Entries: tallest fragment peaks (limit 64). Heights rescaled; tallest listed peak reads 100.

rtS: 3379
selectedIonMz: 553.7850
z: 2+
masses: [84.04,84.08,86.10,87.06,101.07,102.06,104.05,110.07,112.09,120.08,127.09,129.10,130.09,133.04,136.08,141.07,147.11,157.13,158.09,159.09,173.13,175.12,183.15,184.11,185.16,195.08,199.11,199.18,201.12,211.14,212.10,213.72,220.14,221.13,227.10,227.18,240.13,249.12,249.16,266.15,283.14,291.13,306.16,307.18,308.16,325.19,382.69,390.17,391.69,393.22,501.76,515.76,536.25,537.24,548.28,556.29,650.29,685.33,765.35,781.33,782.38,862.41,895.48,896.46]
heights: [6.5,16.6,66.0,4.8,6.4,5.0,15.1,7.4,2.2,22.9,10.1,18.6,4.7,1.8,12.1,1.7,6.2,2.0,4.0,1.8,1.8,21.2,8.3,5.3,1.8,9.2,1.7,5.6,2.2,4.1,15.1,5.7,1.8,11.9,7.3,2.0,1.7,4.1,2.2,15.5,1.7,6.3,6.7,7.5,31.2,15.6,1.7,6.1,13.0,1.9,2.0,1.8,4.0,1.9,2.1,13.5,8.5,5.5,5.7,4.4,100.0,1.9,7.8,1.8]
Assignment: NPLPEYFAR
ID confidence: 99%
Modified residues: none; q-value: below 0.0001; Protein: AMP deaminase (DPMN_078197, A0A9D3YM92); Location: 580-588; Neutral mass: 1105.555 Da; Order not fixed by the main ion series: N1-P2, F7-A8
Ions assigned: 175.12 = y1, 393.22 = y3, 556.29 = y4, 685.33 = y5, 782.38 = y6, 391.69 = y6²⁺, 212.10 = b2, 325.19 = b3, 158.09 = y1-NH3, 765.35 = y6-NH3, 382.69 = y6-H2O²⁺, 195.08 = b2-NH3, 307.18 = b3-H2O, 308.16 = b3-NH3, 87.06 = a1, 184.11 = a2, 183.15 = PL-CO internal, 199.11 = PE-CO internal, 211.14 = PL internal, 227.10 = PE internal, 390.17 = PEY internal, 84.04 = immonium E-H2O, 86.10 = immonium L/I, 102.06 = immonium E, 112.09 = immonium R-NH3, 120.08 = immonium F, 136.08 = immonium Y

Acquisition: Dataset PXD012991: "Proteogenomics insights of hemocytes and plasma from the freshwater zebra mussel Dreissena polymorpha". The sample was prepared from Dreissena polymorpha. Enzymatic digestion was performed using trypsin. These spectra were measured on Q Exactive.